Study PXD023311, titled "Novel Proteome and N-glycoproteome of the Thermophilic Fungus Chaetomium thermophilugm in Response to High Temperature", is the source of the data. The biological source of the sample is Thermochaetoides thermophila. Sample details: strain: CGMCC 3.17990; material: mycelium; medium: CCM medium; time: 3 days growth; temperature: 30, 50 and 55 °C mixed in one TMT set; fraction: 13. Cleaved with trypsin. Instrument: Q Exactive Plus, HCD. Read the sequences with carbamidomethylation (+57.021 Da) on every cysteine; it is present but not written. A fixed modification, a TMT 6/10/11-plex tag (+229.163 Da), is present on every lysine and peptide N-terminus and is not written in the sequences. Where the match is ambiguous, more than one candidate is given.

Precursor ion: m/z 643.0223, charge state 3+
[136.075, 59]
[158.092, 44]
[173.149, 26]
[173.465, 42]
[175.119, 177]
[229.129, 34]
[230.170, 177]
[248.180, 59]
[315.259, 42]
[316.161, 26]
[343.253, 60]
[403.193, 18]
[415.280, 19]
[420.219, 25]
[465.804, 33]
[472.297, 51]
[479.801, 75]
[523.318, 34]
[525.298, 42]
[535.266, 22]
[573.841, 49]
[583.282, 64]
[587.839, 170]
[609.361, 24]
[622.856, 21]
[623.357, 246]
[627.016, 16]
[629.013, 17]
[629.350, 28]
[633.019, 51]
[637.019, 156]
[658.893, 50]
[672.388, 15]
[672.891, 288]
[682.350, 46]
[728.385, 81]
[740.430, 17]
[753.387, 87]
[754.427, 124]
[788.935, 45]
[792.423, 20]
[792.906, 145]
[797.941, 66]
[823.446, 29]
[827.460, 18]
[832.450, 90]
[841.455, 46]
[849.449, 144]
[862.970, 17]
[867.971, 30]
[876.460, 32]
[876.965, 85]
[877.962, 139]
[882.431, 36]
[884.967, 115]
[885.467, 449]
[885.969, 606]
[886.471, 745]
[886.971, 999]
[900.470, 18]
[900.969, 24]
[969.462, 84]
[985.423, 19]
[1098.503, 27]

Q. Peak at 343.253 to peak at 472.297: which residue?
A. Gap of 129.044 observed, consistent with residue mass 129.043 for glutamate (E).

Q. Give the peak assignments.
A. 175.119: y1+ +R | 420.219: y4+ +SSA | 583.282: y5+ +Y | 682.350: y6+ +V | 753.387: y7+ +A | 882.431: y8+ +E | 969.462: y9+ +S | 1098.503: y10+ +E | 728.385: y11++ +K | 792.906: y12++ +E | 343.253: b1+ +I | 472.297: b2+ +E | 415.280: b3++ +K | 479.801: b4++ +E | 523.318: b5++ +S | 587.839: b6++ +E | 623.357: b7++ +A | 672.891: b8++ +V | 754.427: b9++ +Y | 797.941: b10++ +S | 841.455: b11++ +S | 158.092: y1-NH3+ | 229.129: y2-NH3+ | 316.161: y3-NH3+ | 403.193: y4-NH3+ | 788.935: b10-H2O++ | 832.450: b11-H2O++ | 867.971: b12-H2O++ | 315.259: a1+ | 637.019: precursor-H2O+++ | 136.075: Imm-Y | 230.170: whole tag

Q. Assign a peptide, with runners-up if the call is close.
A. IEKESEAVYSSAR
P(correct): 0.99

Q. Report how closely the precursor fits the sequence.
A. The error is -0.7 ppm, given a calculated m/z of 643.0227.

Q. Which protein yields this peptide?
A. methylcrotonoyl-CoA carboxylase (CTHT_0013320, G0S1E6, Chaetomium thermophilum), residues 559 to 571.

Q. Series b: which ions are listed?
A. b1, b2, b3, b4, b5, b6, b7, b8, b9, b10 and b11.